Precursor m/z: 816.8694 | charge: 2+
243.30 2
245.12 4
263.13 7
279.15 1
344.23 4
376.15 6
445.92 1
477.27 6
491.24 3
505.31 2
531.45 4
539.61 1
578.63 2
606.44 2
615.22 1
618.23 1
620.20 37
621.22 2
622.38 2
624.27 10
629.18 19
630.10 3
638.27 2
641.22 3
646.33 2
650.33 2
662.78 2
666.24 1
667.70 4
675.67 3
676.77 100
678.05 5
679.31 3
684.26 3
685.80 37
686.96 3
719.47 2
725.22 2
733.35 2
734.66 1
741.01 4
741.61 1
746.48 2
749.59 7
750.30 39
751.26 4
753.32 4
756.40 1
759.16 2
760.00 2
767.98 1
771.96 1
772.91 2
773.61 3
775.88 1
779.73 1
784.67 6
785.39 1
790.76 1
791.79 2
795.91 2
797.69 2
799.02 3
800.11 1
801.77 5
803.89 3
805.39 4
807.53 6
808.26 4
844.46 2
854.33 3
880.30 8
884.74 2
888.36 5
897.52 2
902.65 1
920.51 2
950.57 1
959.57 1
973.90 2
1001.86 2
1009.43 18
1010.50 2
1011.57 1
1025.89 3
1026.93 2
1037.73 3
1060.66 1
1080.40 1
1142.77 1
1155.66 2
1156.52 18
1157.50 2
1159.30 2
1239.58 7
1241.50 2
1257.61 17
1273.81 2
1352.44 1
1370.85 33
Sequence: [TMT6plex]-EMQDFEFTIED (0.99)
Modified residues: a TMT 6/10/11-plex tag on the N-terminus
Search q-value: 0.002
Protein's organism: Paratrimastix pyriformis
Termini: one end was not made by the enzyme
Order not shown by the fragments: E1-F5, E10-D11
Peak labels: y2-H2O = 245.12 | y2 = 263.13 | y3 = 376.15 | y4 = 477.27 | y5 = 624.27 | y6 = 753.32 | b5 = 880.30 | b6 = 1009.43 | b6 13C = 1010.50 | b7 = 1156.52 | b7 13C = 1157.50 | b8-H2O = 1239.58 | b8 = 1257.61

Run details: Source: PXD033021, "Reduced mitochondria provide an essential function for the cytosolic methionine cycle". The sample comes from Paratrimastix pyriformis. Differential centrifugation fractions (9 pellets plus cytosol); SP3 trypsin digestion; TMT10plex labelling; pooled and high-pH reversed-phase fractionated into 8 fractions; nanoLC on 50 cm EASY-Spray column, Orbitrap Fusion SPS-MS3. Conditions of this sample: material: cells; tmt channels: differential centrifugation subcellular fractions (LOPIT). Digested with trypsin. Fragmentation was carried out by CID, with Orbitrap Fusion as the instrument. Fragments were measured at unit resolution, so match them within 0.5 m/z.